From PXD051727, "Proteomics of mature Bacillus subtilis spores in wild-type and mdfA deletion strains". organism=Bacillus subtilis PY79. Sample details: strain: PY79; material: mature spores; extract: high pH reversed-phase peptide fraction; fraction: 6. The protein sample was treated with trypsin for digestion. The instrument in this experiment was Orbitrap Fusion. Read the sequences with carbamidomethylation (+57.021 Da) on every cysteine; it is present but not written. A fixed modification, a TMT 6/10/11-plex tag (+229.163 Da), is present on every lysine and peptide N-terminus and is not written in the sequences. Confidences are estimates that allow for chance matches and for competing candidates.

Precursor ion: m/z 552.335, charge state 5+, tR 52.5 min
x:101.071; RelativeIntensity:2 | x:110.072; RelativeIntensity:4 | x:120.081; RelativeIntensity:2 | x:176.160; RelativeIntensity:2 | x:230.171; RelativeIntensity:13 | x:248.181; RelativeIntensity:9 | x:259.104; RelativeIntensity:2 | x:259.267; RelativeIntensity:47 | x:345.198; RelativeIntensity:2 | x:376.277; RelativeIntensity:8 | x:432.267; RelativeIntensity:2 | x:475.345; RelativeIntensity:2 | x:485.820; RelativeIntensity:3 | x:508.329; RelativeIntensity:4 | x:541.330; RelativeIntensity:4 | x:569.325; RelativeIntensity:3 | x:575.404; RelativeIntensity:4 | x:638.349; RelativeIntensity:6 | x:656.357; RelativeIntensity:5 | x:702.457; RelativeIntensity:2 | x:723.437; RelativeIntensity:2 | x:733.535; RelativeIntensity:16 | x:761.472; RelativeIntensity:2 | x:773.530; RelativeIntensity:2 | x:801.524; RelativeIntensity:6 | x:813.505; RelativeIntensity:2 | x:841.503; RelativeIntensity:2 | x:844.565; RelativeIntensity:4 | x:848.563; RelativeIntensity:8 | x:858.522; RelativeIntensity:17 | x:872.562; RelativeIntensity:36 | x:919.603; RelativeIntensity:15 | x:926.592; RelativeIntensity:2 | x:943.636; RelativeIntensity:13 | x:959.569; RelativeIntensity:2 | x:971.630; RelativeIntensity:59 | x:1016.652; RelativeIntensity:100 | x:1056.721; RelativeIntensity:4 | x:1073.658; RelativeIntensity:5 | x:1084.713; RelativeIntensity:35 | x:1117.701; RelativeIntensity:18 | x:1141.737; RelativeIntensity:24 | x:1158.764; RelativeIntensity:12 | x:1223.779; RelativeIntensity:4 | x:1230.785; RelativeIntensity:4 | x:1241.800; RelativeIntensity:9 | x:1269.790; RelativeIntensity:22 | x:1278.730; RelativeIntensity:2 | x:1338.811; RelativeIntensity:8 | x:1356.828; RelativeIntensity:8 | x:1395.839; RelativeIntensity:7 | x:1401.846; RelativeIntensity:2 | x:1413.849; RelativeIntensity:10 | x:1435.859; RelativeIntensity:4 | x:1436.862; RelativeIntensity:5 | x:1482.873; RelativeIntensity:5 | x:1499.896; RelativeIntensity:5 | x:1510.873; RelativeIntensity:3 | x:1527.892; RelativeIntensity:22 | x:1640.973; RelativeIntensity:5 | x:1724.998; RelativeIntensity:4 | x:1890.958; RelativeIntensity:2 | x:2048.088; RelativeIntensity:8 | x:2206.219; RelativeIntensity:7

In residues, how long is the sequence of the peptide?
It has 18 residues.

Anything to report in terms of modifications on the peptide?
The answer is no.

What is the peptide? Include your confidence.
DKVAVIGQSGNLTPADKK, 90%

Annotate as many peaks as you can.
- 101.071: imm Q
- 230.171: whole tag
- 259.104: internal-SGN
- 345.198: b1
- 376.277: y1
- 702.457: b2
- 733.535: y2
- 773.530: a3
- 801.524: b3
- 844.565: a4
- 848.563: y3
- 872.562: b4
- 919.603: y4
- 943.636: a5
- 971.630: b5
- 1016.652: y5
- 1056.721: a6
- 1084.713: b6
- 1117.701: y6
- 1141.737: b7
- 1230.785: y7
- 1241.800: a8
- 1269.790: b8
- 1338.811: b9-H2O
- 1356.828: b9
- 1395.839: b10-H2O
- 1401.846: y9
- 1413.849: b10
- 1499.896: a11
- 1510.873: b11-NH3
- 1527.892: b11
- 1640.973: b12
- 1724.998: b13-NH3

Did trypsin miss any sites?
Uncut after K2 and K17; total 2.